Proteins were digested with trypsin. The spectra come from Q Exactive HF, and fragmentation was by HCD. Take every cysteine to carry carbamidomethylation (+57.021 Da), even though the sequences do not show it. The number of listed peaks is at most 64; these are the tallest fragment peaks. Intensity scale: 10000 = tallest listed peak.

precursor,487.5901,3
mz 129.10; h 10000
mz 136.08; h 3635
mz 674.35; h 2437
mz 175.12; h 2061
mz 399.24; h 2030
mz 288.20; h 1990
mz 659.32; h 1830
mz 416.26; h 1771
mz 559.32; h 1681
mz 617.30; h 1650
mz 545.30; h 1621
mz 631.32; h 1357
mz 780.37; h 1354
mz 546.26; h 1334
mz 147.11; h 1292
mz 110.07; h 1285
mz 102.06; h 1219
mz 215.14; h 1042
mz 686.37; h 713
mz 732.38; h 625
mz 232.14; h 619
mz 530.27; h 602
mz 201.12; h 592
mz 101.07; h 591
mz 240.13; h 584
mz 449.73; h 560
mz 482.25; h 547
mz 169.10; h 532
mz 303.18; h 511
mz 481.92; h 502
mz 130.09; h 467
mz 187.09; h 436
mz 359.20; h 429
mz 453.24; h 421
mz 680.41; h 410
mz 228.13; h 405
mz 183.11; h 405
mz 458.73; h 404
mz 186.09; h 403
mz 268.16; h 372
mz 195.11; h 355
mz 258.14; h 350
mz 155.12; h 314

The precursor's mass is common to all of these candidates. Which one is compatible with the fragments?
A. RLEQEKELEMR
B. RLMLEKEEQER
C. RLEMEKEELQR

The answer is C.

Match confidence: 99%
Assignments: 674.35 y5; 175.12 y1; 399.24 b3; 659.32 b5; 416.26 y3; 545.30 y4; 631.32 a5; 102.06 Imm-E; 530.27 b4; 101.07 Imm-Q; 449.73 b7-H2O++; 303.18 y2; 481.92 precursor-NH3+++; 458.73 b7++